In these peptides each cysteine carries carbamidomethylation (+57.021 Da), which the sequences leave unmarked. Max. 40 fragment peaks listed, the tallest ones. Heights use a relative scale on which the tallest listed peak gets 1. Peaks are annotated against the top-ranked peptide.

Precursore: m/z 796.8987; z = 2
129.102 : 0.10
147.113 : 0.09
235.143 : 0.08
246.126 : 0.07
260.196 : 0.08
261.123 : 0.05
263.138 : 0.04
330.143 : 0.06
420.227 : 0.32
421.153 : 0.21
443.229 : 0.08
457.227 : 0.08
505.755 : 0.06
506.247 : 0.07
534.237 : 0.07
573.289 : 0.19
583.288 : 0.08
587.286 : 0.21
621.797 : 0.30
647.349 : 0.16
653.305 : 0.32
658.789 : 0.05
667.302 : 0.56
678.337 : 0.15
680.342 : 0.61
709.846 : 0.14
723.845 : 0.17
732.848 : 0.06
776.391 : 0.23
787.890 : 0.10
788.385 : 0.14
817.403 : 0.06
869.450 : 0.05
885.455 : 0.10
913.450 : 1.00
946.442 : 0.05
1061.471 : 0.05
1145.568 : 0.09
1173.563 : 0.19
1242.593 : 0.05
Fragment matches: y1-H2O (129.102) | y1 (147.113) | a2 (235.143) | y2 (260.196) | int. PY (261.123) | b2 (263.138) | y3 (420.227) | int. PYC (421.153) | b7^2 (457.227) | b8^2 (505.755) | int. PYCI (534.237) | y4 (583.288) | b9^2 (587.286) | b5 (647.349) | b10-NH3^2 (658.789) | b10^2 (667.302) | y5 (680.342) | b11^2 (723.845) | b6 (776.391) | prec-H2O^2 (787.890) | prec-NH3^2 (788.385) | y6 (817.403) | a7 (885.455) | b7 (913.450) | y7 (946.442) | y8 (1061.471) | a9 (1145.568) | b9 (1173.563)
Candidate: YVLRDEHPYCIK
Est. probability: 0.99
Close rivals: -
Modifications: only the fixed ones; Formula: C72H109N19O20S; Precursor mass error: +0.7 ppm; Share of listed intensity explained: 77%; Precursor neutral mass: 1591.783 Da; Order not fixed by the main ion series: Y1-V2, L3-R4

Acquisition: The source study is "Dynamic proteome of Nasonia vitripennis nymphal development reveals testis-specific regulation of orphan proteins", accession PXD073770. Sample organism: Nasonia vitripennis. Cleavage enzyme: trypsin. Instrument = Q Exactive HF.